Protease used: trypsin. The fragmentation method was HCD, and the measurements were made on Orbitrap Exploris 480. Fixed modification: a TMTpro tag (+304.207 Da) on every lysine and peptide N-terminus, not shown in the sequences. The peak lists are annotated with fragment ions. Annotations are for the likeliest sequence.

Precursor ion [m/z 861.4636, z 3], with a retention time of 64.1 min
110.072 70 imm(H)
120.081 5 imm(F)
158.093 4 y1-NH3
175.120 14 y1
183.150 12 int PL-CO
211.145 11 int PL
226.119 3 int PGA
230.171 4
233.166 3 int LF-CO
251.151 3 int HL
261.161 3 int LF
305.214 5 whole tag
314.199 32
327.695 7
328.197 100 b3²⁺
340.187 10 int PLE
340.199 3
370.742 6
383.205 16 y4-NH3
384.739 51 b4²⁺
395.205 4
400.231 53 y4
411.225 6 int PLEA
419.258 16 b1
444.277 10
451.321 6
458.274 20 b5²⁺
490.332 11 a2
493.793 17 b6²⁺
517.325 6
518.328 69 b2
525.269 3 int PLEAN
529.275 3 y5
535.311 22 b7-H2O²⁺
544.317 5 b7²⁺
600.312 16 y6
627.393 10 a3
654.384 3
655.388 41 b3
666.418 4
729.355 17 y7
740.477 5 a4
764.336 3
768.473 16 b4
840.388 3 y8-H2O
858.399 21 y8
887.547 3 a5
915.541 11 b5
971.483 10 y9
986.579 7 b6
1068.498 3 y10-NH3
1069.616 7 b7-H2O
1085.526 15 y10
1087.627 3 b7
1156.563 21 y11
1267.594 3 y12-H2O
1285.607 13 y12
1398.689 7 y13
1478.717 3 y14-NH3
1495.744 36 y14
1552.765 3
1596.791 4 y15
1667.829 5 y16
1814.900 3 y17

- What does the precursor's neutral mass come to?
  Mass (neutral) 2581.369 Da, computed as (m/z − 1.00728) × 3.

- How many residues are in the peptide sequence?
  Peptide length = 21 residues.

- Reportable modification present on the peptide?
  No.

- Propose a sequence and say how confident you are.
  1. NVHLFATPLEANLEEAEPGAR | 99%